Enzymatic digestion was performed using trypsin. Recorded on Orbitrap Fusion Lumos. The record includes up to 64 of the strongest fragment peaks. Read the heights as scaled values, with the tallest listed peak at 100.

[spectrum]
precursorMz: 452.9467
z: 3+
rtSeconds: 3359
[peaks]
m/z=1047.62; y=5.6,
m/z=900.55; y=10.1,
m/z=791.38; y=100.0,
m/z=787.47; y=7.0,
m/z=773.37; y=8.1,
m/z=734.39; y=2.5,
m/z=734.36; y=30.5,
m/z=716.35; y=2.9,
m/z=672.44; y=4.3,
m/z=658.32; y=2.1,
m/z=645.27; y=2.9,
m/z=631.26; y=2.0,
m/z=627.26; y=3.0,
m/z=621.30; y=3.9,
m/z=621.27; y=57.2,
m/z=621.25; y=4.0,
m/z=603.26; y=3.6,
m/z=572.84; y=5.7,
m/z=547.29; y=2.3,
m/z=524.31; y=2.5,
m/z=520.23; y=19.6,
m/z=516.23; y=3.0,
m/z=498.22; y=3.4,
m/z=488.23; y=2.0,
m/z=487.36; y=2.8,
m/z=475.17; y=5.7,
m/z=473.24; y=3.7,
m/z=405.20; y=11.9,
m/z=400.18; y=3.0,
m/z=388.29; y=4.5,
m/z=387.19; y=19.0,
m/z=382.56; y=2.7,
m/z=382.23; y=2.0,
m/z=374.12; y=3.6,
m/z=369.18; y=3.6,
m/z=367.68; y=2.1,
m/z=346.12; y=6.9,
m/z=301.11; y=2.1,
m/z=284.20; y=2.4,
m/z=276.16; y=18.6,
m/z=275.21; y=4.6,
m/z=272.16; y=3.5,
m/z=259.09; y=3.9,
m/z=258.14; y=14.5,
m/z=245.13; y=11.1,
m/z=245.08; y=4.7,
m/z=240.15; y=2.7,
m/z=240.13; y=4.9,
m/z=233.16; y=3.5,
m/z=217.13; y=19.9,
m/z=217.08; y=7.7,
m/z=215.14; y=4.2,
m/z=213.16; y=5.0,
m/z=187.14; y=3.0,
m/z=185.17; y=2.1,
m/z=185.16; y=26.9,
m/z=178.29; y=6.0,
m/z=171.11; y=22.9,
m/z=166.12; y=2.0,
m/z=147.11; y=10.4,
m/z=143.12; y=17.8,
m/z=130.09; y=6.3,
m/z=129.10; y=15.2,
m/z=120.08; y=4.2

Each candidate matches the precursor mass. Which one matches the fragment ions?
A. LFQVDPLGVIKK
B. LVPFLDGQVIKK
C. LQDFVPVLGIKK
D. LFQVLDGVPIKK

Answer: B
Matched b and y fragment ions: 4 for A, 11 for B, 3 for C and 3 for D.

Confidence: 0.99
Peak assignments: immonium F 120.08 | y1-H2O 129.10 | y1-NH3 130.09 | y1 147.11 | a2 185.16 | b2 213.16 | y2 275.21 | y10^3 382.23 | y10^3 M+1 382.56 | y3 388.29 | y4 487.36 | y9^2 524.31 | y10^2 572.84 | y6 672.44 | y7 787.47 | y8 900.55 | y9 1047.62